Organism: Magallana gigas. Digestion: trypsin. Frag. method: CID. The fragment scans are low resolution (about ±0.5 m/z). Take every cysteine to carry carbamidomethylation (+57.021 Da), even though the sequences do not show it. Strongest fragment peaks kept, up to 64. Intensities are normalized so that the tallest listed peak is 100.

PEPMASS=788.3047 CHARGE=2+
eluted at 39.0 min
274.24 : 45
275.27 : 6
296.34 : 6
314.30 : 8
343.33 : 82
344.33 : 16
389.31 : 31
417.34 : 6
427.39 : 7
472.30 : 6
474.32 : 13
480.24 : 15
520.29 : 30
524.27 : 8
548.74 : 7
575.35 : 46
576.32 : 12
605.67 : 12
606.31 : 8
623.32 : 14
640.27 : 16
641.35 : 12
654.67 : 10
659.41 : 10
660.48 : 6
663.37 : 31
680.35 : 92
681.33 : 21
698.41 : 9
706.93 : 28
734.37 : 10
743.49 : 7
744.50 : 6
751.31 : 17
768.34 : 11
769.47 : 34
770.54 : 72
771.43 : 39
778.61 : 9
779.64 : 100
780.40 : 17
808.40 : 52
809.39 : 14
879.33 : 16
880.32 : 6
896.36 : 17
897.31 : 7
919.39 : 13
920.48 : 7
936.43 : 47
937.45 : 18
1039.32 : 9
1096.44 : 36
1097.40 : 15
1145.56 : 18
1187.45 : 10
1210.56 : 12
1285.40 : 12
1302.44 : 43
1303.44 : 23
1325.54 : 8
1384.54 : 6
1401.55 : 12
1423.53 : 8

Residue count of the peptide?
12 residues long.

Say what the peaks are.
274.24 y(2)+ +VR; 389.31 y(3)+ +D; 520.29 y(4)+ +M; 680.35 y(5)+ +C; 808.40 y(6)+ +Q; 936.43 y(7)+ +Q; 1096.44 y(8)+ +C; 548.74 y(8)++; 1210.56 y(9)+ +N; 1325.54 y(10)+ +D; 663.37 y(10)++; 706.93 y(11)++ +S; 480.24 b(4)+; 640.27 b(5)+ +C; 768.34 b(6)+ +Q; 896.36 b(7)+ +Q; 1187.45 b(9)+ +CM; 1302.44 b(10)+ +D; 1401.55 b(11)+ +V; 919.39 y(7)-NH3+; 623.32 b(5)-NH3+; 751.31 b(6)-NH3+; 879.33 b(7)-NH3+; 1039.32 b(8)-NH3+; 1285.40 b(10)-NH3+; 1384.54 b(11)-NH3+; 779.64 precursor-H2O++; 681.33 y(5)+ iso1; 809.39 y(6)+ iso1; 880.32 b(7)-NH3+ iso1; 897.31 b(7)+ iso1; 920.48 y(7)-NH3+ iso1; 937.45 y(7)+ iso1; 1097.40 y(8)+ iso1; 1303.44 b(10)+ iso1

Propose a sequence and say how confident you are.
1. YSDNCQQCMDVR, 0.99

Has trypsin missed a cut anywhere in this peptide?
No missed cleavages.

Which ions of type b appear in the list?
b4, b5, b6, b7, b9, b10 and b11.

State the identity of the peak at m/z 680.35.
The ion y(5)+ gives the peak at m/z 680.35; it corresponds to the last 5 residues (CMDVR), charge 1+.

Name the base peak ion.
m/z 779.64 is assigned as precursor-H2O++, that is, the whole peptide after loss of water.